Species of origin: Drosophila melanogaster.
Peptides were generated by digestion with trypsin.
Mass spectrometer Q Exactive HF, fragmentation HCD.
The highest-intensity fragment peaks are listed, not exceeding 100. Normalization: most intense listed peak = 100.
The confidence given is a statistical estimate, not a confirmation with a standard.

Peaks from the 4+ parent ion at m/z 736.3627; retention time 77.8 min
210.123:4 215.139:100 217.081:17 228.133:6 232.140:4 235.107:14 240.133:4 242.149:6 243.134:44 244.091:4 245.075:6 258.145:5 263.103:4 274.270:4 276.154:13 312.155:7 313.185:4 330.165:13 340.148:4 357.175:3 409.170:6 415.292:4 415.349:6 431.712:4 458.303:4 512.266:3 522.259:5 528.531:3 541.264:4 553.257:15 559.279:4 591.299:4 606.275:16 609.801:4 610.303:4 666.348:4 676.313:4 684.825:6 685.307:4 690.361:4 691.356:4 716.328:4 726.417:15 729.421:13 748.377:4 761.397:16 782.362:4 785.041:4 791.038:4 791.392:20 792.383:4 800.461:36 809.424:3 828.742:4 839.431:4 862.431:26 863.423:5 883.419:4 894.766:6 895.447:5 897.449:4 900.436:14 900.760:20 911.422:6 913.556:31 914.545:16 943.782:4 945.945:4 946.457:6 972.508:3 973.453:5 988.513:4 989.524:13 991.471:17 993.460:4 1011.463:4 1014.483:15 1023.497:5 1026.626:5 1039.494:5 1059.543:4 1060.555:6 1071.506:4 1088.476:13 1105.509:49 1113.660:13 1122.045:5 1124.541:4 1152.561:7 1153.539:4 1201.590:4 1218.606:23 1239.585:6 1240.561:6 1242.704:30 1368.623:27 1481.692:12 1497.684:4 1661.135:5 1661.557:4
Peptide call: LESELQTLHSDLDELLNEAK(+58.01)NSEEK - leaning
Observed mass: 2941.422 Da
Peaks accounted for:
215.139  a2
243.134  b2
258.145  y2-H2O
276.154  y2
312.155  b3-H2O
330.165  b3
357.175  internal LNE
606.275  y5
610.303  y10^2
791.038  y20^3
792.383  y6
828.742  y21^3
862.431  b15^2
863.423  y7
897.449  b8-NH3
900.760  y23^3
943.782  y24^3
946.457  y16^2
1071.506  y18^2
1088.476  y9-H2O
1122.045  y19^2
1201.590  y10-H2O
1481.692  b13